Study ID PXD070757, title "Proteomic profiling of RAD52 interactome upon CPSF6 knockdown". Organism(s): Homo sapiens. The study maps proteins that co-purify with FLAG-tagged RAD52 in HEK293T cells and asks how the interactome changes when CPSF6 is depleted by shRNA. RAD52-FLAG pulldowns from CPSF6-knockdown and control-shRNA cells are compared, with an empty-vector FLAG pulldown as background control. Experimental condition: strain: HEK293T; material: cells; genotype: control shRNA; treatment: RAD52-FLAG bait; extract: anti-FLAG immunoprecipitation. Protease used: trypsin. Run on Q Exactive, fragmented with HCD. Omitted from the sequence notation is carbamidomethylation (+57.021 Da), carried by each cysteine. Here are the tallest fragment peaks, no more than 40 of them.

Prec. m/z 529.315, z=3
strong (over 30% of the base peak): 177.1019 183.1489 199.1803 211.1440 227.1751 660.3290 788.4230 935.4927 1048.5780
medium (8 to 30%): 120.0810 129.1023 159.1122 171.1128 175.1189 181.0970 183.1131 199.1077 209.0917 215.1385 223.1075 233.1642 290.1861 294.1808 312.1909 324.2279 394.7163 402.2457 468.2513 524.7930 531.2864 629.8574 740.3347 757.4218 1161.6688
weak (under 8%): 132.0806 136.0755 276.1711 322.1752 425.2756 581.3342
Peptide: ILTPIIFKEENLR (confidence 99%)
Modified residues: none
Elemental formula: C74H124N18O20
Calculated mass: 1584.9239 Da
Share of listed intensity explained: 77%
Bond coverage: 10 of 12
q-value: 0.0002
Protein: Small ribosomal subunit protein mS22 (MRPS22, P82650)
Protein positions: 204-216
Organism: Homo sapiens
Order not fixed by the main ion series: N11-L12
Interpreted peaks:
y1: 175.1189
y3: 402.2457
y4: 531.2864
y5: 660.3290
y6: 788.4230
y6++: 394.7163
y7: 935.4927
y7++: 468.2513
y8: 1048.5780
y8++: 524.7930
y9: 1161.6688
y9++: 581.3342
y10++: 629.8574
b2: 227.1751
b4: 425.2756
a2: 199.1803
int. TP-CO: 171.1128
int. TP-H2O: 181.0970
int. PI-CO: 183.1489
int. TP: 199.1077
int. PI: 211.1440
int. LT: 215.1385
int. FK: 276.1711
int. LTP-H2O: 294.1808
int. LTP: 312.1909
int. PII: 324.2279
imm F: 120.0810